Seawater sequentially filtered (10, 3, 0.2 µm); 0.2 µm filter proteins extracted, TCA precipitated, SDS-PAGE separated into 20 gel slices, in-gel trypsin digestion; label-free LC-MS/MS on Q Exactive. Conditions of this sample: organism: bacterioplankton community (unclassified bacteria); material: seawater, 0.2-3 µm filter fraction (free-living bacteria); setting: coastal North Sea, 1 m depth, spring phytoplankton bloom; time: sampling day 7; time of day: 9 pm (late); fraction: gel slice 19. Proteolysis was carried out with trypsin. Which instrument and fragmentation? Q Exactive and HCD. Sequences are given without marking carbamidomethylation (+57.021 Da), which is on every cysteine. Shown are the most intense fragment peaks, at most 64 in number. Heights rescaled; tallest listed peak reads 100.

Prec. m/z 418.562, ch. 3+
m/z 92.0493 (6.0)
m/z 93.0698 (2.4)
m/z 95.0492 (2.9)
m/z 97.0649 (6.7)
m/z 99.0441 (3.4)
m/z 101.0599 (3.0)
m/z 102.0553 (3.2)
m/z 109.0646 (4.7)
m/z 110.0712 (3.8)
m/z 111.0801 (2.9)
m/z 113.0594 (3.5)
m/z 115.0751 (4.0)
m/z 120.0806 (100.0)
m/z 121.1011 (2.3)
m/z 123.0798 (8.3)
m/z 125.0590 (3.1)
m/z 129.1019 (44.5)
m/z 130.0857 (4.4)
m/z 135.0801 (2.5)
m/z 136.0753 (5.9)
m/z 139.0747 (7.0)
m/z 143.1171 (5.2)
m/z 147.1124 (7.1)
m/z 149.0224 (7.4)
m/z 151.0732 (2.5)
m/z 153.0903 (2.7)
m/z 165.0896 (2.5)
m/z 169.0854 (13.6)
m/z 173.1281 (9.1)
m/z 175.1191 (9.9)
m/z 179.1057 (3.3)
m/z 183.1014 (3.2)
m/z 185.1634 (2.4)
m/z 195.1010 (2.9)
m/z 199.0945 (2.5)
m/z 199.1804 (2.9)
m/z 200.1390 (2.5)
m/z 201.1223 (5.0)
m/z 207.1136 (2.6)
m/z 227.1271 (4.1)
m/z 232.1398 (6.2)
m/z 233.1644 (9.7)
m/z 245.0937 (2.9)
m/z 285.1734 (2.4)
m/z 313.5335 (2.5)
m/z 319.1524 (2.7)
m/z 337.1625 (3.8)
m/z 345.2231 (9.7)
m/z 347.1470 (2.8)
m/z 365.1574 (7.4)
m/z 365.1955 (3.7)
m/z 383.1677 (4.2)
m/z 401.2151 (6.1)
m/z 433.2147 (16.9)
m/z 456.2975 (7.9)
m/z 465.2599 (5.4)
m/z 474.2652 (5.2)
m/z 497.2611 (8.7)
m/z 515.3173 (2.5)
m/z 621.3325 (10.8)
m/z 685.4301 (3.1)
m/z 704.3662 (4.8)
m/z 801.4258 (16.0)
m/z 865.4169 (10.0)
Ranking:
- FLKPM(+15.99)FELGR	0.99
Calculated monoisotopic mass: 1252.6638 Da
Explained intensity: 47%
Bonds covered: 7 of 9
Order not fixed by the main ion series: F1-L2, P4-M5
Peak identities: {"imm(E)": 102.06, "imm(F)": 120.08, "y1": 175.12, "y2": 232.14, "a2": 233.16, "y3": 345.22, "y7-CH4SO(2+)": 401.22, "y7(2+)": 433.21, "y8-CH4SO(2+)": 465.26, "y4": 474.27, "y8(2+)": 497.26, "y5": 621.33, "y6-CH4SO": 704.37, "y7-CH4SO": 801.43, "y7": 865.42}